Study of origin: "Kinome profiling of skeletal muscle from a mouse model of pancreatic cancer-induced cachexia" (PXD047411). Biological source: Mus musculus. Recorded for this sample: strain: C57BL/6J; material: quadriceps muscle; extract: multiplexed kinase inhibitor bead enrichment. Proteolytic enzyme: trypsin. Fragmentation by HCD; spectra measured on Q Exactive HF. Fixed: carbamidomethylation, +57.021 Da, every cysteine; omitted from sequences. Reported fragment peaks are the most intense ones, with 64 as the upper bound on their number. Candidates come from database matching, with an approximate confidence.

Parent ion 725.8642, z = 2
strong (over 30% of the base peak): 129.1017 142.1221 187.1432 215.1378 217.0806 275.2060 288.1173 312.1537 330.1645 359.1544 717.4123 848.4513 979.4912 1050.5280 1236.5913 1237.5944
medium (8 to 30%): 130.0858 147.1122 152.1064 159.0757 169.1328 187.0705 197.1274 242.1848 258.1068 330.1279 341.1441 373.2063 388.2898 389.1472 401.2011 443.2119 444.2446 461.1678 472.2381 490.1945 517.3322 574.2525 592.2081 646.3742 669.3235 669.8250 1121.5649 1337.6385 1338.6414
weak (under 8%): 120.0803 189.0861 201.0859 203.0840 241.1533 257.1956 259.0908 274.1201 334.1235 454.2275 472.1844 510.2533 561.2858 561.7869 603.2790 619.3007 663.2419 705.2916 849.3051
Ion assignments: 147.1122 = y1 +K; 275.2060 = y2 +K; 388.2898 = y3 +L; 517.3322 = y4 +E; 646.3742 = y5 +E; 717.4123 = y6 +A; 848.4513 = y7 +M; 979.4912 = y8 +M; 1050.5280 = y9 +A; 1121.5649 = y10 +A; 561.2858 = y10^2+; 1236.5913 = y11 +D; 1337.6385 = y12 +T; 669.3235 = y12^2+; 215.1378 = b2 +IT; 330.1645 = b3 +D; 401.2011 = b4 +A; 472.2381 = b5 +A; 603.2790 = b6 +M; 129.1017 = y1-H2O; 130.0858 = y1-NH3; 257.1956 = y2-H2O; 197.1274 = b2-H2O; 312.1537 = b3-H2O; 454.2275 = b5-H2O; 187.1432 = a2; 373.2063 = a4; 444.2446 = a5; 159.0757 = int(DA-CO); 187.0705 = int(DA); 189.0861 = int(TD-CO); 201.0859 = int(AE); 203.0840 = int(AM); 217.0806 = int(TD); 242.1848 = int(LK); 258.1068 = int(DAA); 259.0908 = int(EE); 274.1201 = int(AAM); 288.1173 = int(TDA); 330.1279 = int(AEE); 334.1235 = int(AMM); 359.1544 = int(TDAA); 389.1472 = int(DAAM); 443.2119 = int(AEEL); 461.1678 = int(MAEE); 561.7869 = y10^2+ isotope; 669.8250 = y12^2+ isotope; 1237.5944 = y11 isotope; 1338.6414 = y12 isotope
Assignment: ITDAAMMAEELKK
Estimated confidence: 99%
Modifications: none
Calculated monoisotopic mass: 1449.7207 Da
Precursor mass error: -4.7 ppm
Matched intensity: 90%
Backbone bonds with an ion: 12 of 12
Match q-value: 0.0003
Neutral mass: 1449.714 Da
Order taken from the database: none